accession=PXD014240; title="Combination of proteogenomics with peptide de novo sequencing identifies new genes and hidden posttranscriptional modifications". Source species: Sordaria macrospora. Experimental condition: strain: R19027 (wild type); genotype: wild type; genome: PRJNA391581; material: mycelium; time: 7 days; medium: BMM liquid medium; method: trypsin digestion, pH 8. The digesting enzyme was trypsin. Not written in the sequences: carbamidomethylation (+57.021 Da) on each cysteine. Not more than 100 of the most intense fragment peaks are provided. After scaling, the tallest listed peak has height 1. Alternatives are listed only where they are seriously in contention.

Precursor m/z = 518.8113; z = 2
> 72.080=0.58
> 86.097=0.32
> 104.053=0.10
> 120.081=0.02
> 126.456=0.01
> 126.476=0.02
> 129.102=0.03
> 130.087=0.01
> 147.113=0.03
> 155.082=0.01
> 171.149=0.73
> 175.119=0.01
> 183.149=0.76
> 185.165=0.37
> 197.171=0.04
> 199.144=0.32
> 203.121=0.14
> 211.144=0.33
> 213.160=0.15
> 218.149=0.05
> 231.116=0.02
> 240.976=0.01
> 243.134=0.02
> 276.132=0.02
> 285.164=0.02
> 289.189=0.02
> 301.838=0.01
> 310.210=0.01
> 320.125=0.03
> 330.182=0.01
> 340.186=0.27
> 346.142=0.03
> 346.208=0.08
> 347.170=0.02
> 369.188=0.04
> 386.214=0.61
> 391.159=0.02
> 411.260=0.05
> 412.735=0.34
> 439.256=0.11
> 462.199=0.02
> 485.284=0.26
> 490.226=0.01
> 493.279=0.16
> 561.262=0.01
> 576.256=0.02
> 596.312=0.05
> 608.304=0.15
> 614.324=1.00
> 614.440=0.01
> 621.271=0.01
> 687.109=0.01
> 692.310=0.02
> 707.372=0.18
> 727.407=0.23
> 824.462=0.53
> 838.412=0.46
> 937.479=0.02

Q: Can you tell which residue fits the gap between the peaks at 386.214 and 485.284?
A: The two peaks differ by 99.070; this matches valine (V), residue mass 99.068.

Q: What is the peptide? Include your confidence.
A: IVPIEVPGGR
Certainty: confident, 99%
Runners-up: -

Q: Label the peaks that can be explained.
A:
614.32 → y6
183.15 → internal PI-CO
386.21 → y4
72.08 → imm(V)
824.46 → y8
185.17 → a2
412.74 → y8++
211.14 → internal PI
86.10 → imm(L/I)
340.19 → internal PIE
485.28 → y5
727.41 → y7
213.16 → b2
439.26 → internal VPIE
596.31 → y6-H2O
369.19 → y4-NH3
243.13 → internal IE
175.12 → y1
155.08 → internal PG
310.21 → b3

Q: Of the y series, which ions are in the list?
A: y1, y4, y5, y6, y7 and y8.

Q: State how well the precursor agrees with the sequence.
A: Calculated m/z: 518.8111; error: +0.4 ppm.

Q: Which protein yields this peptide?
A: acetyl-CoA C-acetyltransferase (SMACR_05789, A0A8S8ZIR3), residues 203 to 212.